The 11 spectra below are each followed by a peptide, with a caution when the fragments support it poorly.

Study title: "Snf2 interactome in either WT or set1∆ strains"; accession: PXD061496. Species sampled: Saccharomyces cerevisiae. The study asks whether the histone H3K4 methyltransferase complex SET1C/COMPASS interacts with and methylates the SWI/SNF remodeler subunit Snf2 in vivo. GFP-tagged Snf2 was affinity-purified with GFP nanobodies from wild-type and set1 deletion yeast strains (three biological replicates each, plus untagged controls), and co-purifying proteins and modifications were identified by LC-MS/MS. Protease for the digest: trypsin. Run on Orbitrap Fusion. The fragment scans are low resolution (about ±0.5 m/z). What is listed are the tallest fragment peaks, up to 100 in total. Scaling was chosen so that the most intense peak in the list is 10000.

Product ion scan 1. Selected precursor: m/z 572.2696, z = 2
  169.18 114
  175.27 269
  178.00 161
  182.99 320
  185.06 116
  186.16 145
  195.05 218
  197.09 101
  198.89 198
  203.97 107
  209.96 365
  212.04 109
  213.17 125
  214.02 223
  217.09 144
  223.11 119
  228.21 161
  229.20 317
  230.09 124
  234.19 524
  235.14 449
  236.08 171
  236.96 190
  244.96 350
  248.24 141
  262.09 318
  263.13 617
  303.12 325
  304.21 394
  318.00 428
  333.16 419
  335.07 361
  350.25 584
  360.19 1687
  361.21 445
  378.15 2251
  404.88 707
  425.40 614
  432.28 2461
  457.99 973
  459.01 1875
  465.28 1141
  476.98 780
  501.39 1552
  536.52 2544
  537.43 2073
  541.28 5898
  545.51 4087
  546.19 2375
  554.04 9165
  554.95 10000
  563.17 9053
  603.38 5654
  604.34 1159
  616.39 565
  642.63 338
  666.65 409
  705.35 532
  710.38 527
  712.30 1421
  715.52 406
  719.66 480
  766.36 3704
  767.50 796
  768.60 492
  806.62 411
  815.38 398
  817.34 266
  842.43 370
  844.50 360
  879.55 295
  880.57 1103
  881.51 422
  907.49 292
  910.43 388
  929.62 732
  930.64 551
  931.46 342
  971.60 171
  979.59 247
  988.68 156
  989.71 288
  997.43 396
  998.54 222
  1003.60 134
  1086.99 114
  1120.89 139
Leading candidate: [+27.9949]-VSYYGNPTSK
Conf.: fair
Other possibilities: VS[+27.9949]YYGNPTSK - speculative
The doubt is over which residue is modified.
Fragment annotation for the first candidate: [(563.17, "parent-H2O++"), (541.28, "b4"), (603.38, "y6"), (766.36, "y7"), (432.28, "y4"), (546.19, "y5"), (378.15, "b3"), (360.19, "b3-H2O"), (712.30, "b6"), (604.34, "y6 iso1"), (465.28, "y8++"), (767.50, "y7 iso1"), (350.25, "a3"), (234.19, "y2"), (361.21, "b3-H2O iso1"), (997.43, "b9"), (910.43, "b8"), (335.07, "y3")]

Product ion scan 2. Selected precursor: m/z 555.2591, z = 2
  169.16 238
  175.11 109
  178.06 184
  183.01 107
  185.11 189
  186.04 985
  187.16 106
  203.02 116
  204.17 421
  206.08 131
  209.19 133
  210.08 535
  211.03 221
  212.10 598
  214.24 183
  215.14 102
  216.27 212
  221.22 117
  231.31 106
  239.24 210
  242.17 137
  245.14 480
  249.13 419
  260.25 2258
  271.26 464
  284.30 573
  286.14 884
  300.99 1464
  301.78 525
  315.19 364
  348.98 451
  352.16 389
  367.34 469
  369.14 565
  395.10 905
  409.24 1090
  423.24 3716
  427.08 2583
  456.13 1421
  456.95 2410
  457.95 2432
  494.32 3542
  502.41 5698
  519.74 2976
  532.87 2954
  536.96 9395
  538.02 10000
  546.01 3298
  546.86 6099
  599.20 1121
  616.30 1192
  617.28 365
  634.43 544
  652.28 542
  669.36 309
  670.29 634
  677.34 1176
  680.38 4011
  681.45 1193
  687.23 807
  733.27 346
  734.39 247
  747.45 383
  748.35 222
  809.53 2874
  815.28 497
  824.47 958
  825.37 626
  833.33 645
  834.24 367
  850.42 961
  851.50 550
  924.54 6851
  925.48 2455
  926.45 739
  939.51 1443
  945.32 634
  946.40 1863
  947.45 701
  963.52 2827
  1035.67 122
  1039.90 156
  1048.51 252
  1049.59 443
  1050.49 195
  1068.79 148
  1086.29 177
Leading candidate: ANDEE[+57.0215]AYIK
Conf.: fair
Fragment annotation: [(924.54, "y7"), (680.38, "y5"), (423.24, "y3"), (494.32, "y4"), (546.01, "parent-H2O++"), (519.74, "y8++"), (809.53, "y6"), (963.52, "b8"), (925.48, "y7 iso1"), (260.25, "y2"), (946.40, "b8-NH3"), (300.99, "b3"), (681.45, "y5 iso1"), (616.30, "b5"), (599.20, "b5-NH3"), (186.04, "b2"), (850.42, "b7"), (687.23, "b6"), (947.45, "b8-NH3 iso1"), (833.33, "b7-NH3"), (945.32, "b8-H2O"), (670.29, "b6-NH3"), (284.30, "b3-NH3"), (851.50, "b7 iso1"), (834.24, "b7-NH3 iso1"), (617.28, "b5 iso1"), (669.36, "b6-H2O"), (169.16, "b2-NH3")]

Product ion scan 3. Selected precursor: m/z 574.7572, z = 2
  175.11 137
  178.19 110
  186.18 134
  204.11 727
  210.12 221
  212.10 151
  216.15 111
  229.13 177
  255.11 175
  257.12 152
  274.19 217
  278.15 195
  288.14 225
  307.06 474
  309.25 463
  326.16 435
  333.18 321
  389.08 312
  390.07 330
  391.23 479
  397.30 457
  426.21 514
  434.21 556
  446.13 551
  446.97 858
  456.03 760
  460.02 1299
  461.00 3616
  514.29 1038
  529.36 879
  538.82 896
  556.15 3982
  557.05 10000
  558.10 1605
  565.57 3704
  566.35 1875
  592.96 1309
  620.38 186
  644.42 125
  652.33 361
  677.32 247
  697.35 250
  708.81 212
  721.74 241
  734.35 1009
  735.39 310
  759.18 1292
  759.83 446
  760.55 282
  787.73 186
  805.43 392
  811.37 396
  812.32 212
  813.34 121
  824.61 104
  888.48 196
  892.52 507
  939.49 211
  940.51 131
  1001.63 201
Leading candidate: AGGASAGGWGSS[+27.9949]R
Conf.: tentative
Other possibilities: AGGASAGGWGS[+27.9949]SR - tentative
The doubt is over which residue is modified.
Fragment annotation for the first candidate: [(565.57, "parent-H2O++"), (734.35, "y7"), (529.36, "b8"), (446.97, "y9++"), (434.21, "y4"), (892.52, "y9"), (397.30, "b6-H2O"), (326.16, "b5-H2O"), (805.43, "y8"), (735.39, "y7 iso1"), (697.35, "b9-H2O"), (677.32, "y6"), (620.38, "y5")]

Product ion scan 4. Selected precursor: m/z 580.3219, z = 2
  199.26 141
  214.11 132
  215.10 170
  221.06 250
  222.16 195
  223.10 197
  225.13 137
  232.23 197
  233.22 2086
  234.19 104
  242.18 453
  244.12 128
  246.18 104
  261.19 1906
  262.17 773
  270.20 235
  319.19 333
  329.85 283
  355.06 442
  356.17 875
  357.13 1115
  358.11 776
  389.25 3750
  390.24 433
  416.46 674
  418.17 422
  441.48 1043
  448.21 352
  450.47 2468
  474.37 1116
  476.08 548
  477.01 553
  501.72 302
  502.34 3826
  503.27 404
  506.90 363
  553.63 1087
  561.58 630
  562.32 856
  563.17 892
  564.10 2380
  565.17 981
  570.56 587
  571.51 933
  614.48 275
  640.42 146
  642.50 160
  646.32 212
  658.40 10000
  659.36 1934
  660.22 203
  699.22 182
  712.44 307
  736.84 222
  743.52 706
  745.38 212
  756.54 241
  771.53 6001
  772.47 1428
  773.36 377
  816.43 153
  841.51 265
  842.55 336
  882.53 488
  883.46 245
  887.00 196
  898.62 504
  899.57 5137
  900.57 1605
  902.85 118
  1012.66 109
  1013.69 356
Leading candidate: FLQLPIE[+57.0215]DK
Conf.: tentative
Other possibilities: FLQLPIED[+57.0215]K - speculative
The doubt is over which residue is modified.
Fragment annotation for the first candidate: [(658.40, "y5"), (771.53, "y6"), (899.57, "y7"), (502.34, "b4"), (389.25, "b3"), (450.47, "y7++"), (233.22, "a2"), (659.36, "y5 iso1"), (261.19, "b2"), (900.57, "y7 iso1"), (772.47, "y6 iso1"), (474.37, "a4"), (441.48, "y7-H2O++"), (571.51, "parent-H2O++"), (262.17, "y2"), (898.62, "b7"), (882.53, "y7-NH3"), (390.24, "b3 iso1"), (503.27, "b4 iso1"), (506.90, "y8++"), (1013.69, "b8"), (448.21, "y3"), (712.44, "b6"), (329.85, "y5++"), (883.46, "y7-NH3 iso1")]

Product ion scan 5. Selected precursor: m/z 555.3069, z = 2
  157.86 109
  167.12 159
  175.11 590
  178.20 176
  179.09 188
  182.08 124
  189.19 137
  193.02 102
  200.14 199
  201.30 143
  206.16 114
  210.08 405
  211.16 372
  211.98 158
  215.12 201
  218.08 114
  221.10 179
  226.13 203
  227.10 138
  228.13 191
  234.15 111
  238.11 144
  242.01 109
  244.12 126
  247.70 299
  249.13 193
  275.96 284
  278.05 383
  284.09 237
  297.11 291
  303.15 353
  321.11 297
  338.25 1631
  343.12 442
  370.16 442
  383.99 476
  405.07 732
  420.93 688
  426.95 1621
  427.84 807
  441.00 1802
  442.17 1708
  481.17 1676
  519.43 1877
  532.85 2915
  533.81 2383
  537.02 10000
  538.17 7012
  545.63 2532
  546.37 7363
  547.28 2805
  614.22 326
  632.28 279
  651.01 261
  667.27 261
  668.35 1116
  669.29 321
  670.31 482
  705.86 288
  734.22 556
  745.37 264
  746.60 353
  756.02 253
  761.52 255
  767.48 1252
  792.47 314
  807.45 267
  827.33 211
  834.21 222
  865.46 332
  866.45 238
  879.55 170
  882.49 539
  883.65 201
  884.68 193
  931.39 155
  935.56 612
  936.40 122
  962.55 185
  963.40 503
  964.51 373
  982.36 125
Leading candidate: K[+27.9949]ADVDLHKR
Conf.: fair
Other possibilities: [+27.9949]-KADVDLHKR - speculative
The doubt is over which residue is modified.
Fragment annotation for the first candidate: [(546.37, "parent-H2O++"), (767.48, "y6"), (668.35, "y5"), (175.11, "y1"), (882.49, "y7"), (670.31, "b6"), (343.12, "b3"), (210.08, "b2-H2O"), (303.15, "y2"), (865.46, "y7-NH3"), (669.29, "y5 iso1"), (807.45, "b7"), (866.45, "y7-NH3 iso1"), (883.65, "y7 iso1")]

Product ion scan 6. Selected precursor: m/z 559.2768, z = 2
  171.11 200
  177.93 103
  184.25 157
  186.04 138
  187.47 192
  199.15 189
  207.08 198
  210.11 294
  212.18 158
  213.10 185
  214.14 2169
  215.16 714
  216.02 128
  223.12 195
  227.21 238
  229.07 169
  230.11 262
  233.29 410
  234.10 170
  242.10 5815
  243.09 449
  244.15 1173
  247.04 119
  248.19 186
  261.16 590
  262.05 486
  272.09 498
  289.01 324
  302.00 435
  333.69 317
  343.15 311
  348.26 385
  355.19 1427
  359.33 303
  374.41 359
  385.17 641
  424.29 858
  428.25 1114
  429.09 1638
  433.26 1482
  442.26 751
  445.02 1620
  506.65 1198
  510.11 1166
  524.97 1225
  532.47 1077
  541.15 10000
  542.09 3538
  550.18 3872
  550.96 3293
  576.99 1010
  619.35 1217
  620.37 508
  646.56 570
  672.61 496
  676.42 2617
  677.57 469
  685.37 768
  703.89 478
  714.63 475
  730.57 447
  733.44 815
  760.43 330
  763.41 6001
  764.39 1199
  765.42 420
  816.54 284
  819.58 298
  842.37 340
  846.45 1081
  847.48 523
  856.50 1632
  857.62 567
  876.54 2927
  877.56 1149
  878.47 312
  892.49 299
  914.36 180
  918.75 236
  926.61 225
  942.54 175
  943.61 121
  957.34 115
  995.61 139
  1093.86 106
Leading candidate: unassigned

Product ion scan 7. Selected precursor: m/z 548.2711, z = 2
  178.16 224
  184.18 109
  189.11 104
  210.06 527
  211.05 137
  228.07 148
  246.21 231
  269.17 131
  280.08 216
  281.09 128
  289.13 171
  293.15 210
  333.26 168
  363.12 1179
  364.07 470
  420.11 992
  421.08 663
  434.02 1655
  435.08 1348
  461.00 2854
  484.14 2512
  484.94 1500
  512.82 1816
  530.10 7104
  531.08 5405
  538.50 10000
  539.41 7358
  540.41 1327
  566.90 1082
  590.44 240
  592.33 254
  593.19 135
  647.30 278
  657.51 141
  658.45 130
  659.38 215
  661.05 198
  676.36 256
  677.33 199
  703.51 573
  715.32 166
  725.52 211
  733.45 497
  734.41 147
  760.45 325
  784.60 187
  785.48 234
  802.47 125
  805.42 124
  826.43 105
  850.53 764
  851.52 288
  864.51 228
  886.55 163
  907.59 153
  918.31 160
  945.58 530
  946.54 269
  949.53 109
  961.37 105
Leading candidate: [+57.0215]-STM[+15.9949]LQVSEK
Conf.: speculative
Other possibilities: STM[+15.9949]LQVSE[+57.0215]K - speculative
The doubt is over which residue is modified.
Fragment annotation for the first candidate: [(363.12, "y3"), (850.53, "y7"), (703.51, "y6"), (733.45, "b6"), (851.52, "y7 iso1"), (590.44, "y5"), (246.21, "b2"), (734.41, "b6 iso1")]

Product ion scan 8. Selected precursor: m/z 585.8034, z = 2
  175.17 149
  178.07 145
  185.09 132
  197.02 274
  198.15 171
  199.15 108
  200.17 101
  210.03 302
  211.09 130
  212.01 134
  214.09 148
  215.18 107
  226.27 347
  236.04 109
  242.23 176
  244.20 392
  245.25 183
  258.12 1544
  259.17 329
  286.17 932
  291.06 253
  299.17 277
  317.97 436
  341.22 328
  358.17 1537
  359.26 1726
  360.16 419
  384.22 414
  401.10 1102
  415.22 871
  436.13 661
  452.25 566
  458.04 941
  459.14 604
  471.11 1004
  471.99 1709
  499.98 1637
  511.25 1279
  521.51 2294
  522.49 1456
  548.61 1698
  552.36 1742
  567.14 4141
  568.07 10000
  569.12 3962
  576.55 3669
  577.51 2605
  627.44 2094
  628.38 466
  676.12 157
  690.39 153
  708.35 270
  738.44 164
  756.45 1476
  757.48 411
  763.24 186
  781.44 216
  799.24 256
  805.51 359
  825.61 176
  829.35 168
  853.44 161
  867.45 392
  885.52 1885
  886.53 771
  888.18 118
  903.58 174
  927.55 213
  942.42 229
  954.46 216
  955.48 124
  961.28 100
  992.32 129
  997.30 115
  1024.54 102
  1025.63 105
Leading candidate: D[+57.0215]LEEGPTKPK
Conf.: tentative
Other possibilities: [+57.0215]-DLEEGPTKPK - speculative
The doubt is over which residue is modified.
Fragment annotation for the first candidate: [(576.55, "parent-H2O++"), (627.44, "y6"), (885.52, "y8"), (552.36, "y5-H2O"), (499.98, "y9++"), (258.12, "a2"), (756.45, "y7"), (286.17, "b2"), (415.22, "b3"), (886.53, "y8 iso1"), (628.38, "y6 iso1"), (757.48, "y7 iso1"), (244.20, "y2"), (867.45, "y8-H2O"), (226.27, "y2-H2O"), (799.24, "b7"), (781.44, "b7-H2O"), (927.55, "b8")]

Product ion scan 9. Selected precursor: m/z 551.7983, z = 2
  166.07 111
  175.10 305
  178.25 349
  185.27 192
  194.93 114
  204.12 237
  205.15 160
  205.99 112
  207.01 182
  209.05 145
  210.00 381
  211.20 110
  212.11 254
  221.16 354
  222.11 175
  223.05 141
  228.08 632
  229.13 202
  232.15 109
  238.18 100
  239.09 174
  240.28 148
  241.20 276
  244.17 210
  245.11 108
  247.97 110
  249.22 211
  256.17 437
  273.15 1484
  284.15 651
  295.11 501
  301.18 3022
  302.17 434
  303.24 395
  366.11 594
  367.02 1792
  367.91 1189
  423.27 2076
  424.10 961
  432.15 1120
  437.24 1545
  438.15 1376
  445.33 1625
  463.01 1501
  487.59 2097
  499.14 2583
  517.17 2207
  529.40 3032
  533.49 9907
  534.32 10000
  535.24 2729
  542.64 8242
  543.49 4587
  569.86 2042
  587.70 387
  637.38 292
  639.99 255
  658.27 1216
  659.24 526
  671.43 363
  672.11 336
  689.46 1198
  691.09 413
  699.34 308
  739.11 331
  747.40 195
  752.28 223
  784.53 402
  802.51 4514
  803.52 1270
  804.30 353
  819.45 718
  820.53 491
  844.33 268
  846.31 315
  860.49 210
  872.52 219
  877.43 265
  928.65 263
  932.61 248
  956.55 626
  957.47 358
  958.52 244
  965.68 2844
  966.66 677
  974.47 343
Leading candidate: HYLEDK[+57.0215]LK
Conf.: fair
Fragment annotation: [(542.64, "parent-H2O++"), (802.51, "y6"), (301.18, "b2"), (965.68, "y7"), (445.33, "y3"), (273.15, "a2"), (803.52, "y6 iso1"), (658.27, "b5"), (689.46, "y5"), (966.66, "y7 iso1"), (956.55, "b7"), (659.24, "b5 iso1"), (784.53, "y6-H2O"), (671.43, "y5-H2O"), (957.47, "b7 iso1")]

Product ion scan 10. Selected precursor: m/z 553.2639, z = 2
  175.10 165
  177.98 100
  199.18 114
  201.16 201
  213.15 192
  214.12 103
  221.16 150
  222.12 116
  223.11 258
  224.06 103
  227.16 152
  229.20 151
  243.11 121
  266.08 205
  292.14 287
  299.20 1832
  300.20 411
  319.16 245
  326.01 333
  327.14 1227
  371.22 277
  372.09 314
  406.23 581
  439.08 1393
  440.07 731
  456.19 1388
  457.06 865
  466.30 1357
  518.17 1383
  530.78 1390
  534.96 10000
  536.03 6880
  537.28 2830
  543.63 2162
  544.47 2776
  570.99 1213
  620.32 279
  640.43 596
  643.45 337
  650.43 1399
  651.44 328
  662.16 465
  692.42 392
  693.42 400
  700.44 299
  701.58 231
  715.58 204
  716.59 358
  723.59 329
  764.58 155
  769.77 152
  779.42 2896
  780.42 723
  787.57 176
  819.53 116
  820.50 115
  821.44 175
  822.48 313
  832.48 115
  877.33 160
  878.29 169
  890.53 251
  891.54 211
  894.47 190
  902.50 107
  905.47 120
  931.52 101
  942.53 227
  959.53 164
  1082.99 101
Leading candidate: YYELAFD[+57.0215]K
Conf.: fair
Fragment annotation: [(779.42, "y6"), (537.28, "y4"), (544.47, "parent-H2O++"), (299.20, "a2"), (650.43, "y5"), (456.19, "b3"), (466.30, "y3"), (327.14, "b2"), (780.42, "y6 iso1"), (640.43, "b5"), (651.44, "y5 iso1"), (319.16, "y2"), (942.53, "y7")]

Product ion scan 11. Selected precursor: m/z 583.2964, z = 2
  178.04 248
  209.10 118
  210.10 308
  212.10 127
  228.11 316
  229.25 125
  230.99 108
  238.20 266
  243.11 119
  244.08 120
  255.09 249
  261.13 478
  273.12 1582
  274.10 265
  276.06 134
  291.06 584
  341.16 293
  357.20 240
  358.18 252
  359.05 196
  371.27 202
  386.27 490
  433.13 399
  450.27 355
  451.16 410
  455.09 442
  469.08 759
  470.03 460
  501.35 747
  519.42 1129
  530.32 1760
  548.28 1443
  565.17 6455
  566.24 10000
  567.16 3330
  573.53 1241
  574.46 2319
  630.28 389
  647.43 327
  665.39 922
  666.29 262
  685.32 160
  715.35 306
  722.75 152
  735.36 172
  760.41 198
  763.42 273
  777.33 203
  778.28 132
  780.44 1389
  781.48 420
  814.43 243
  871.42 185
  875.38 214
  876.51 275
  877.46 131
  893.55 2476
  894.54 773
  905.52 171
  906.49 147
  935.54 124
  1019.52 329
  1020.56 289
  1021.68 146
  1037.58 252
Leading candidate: [+57.0215]-SQLDEFKNK
Conf.: fair
Fragment annotation: [(893.55, "y7"), (574.46, "parent-H2O++"), (273.12, "b2"), (780.44, "y6"), (519.42, "y4-NH3"), (665.39, "y5"), (894.54, "y7 iso1"), (501.35, "b4"), (386.27, "b3"), (261.13, "y2"), (781.48, "y6 iso1"), (630.28, "b5"), (1019.52, "b8"), (647.43, "y5-H2O"), (876.51, "y7-NH3"), (763.42, "y6-NH3"), (666.29, "y5 iso1"), (358.18, "a3"), (255.09, "b2-H2O"), (777.33, "b6"), (371.27, "y3-H2O"), (905.52, "b7"), (778.28, "b6 iso1")]